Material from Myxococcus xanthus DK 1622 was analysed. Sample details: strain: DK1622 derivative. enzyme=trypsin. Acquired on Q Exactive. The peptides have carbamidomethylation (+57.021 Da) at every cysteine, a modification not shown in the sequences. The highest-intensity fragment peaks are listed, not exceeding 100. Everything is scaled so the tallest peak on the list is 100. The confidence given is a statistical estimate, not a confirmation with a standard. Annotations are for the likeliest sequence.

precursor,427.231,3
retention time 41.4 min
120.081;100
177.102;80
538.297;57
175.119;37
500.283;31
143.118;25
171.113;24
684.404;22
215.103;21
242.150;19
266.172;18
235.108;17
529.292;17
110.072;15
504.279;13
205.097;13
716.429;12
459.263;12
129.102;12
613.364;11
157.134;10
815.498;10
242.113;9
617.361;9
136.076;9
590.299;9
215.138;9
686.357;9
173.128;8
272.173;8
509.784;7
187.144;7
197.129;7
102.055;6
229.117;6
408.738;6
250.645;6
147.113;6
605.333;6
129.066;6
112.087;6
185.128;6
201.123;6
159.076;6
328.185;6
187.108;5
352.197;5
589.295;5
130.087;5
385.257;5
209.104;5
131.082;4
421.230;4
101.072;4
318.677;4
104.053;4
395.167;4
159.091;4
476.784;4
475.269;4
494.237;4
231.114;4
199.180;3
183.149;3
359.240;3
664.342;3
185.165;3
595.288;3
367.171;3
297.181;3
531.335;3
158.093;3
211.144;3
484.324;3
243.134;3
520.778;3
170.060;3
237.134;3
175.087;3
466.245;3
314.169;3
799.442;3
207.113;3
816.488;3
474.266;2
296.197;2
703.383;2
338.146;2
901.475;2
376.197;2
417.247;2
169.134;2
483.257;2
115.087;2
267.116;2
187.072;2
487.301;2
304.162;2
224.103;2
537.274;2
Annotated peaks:
imm R-NH3	112.087
imm F	120.081
internal-GT-CO	131.082
internal-LG-CO	143.118
y1-NH3+	158.093
internal-GT	159.076
internal-LG	171.113
internal-SL-CO	173.128
y1+	175.119
a2+	177.102
internal-TL-CO	187.144
internal-TL-H2O	197.129
internal-SL	201.123
b2+	205.097
internal-TL	215.138
y4++	266.172
y6++	352.197
y7++	408.738
p-H2O+++	421.230
y8++	459.263
y9++	509.784
y10-H2O++	529.292
y4+	531.335
y10++	538.297
y6-NH3+	686.357
y6+	703.383
y7-NH3+	799.442
Rank 1: GFGTTLGN(deam)SLRR
Posterior probability: 0.98
Mods: deamidation on N8; Chemical formula: C54H90N18O18; Calculated mass: 1278.6680 Da; Share of listed intensity explained: 52%; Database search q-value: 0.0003; Precursor neutral mass: 1278.671 Da